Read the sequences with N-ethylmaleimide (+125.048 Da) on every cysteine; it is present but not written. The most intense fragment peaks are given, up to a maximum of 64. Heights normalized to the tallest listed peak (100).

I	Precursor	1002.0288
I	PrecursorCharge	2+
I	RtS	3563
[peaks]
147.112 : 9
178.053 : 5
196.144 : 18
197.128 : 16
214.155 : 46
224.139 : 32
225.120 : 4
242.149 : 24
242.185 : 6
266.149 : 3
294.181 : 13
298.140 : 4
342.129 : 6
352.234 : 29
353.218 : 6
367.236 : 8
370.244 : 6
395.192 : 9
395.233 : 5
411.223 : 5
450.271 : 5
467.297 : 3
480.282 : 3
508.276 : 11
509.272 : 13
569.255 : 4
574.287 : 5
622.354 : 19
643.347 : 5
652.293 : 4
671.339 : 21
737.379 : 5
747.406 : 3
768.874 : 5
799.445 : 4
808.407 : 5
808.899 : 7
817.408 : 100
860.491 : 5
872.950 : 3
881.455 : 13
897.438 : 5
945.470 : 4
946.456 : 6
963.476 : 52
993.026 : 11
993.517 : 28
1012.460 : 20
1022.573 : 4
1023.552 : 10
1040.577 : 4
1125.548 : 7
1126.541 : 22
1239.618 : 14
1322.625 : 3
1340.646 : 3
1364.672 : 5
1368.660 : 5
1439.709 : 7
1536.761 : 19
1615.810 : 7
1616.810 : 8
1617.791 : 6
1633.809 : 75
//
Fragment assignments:
147.112	y1
214.155	a2
224.139	b2-18
225.120	b2-17
242.149	b2
242.185	LK internal
266.149	PPA internal
294.181	y2
298.140	PAE internal
342.129	PED internal
352.234	b3-18
353.218	b3-17
370.244	b3
395.192	PPAE internal
411.223	PAEL internal
450.271	b4-17
467.297	b4
508.276	PPAEL internal
509.272	y4
569.255	PEDIN internal
574.287	PAELY internal
622.354	y5
671.339	PPAELY internal
737.379	y6
747.406	b7-17
768.874	y13(2+)
808.407	y14-18(2+)
808.899	y14-17(2+)
817.408	y14(2+)
860.491	b8-17
872.950	y15-17(2+)
881.455	y15(2+)
945.470	y8-18
946.456	y8-17
963.476	y8
993.026	parent-18(2+)
993.517	parent-17(2+)
1022.573	b9-18
1023.552	b9-17
1040.577	b9
1126.541	y9
1239.618	y10
1364.672	b12-17
1368.660	y11
1439.709	y12
1536.761	y13
1615.810	y14-18
1616.810	y14-18 M+1
1633.809	y14
Putative peptide: QLKPPAELYPEDINTFK (99%)
Chemical formula: C93H143N21O28; Precursor error: +1.0 ppm; Share of listed intensity explained: 86%; Backbone bonds with an ion: 13 of 16; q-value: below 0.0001; From protein: MICOS complex subunit MIC60 (Immt, A0A8I6A9C1); Residues: 674-690; Organism: Rattus norvegicus; Precursor neutral mass: 2002.043 Da

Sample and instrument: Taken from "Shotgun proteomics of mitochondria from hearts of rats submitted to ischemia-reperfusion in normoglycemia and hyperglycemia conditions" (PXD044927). The sample derives from Rattus norvegicus. Enzyme: trypsin. Mass spectrometer used: Q Exactive HF.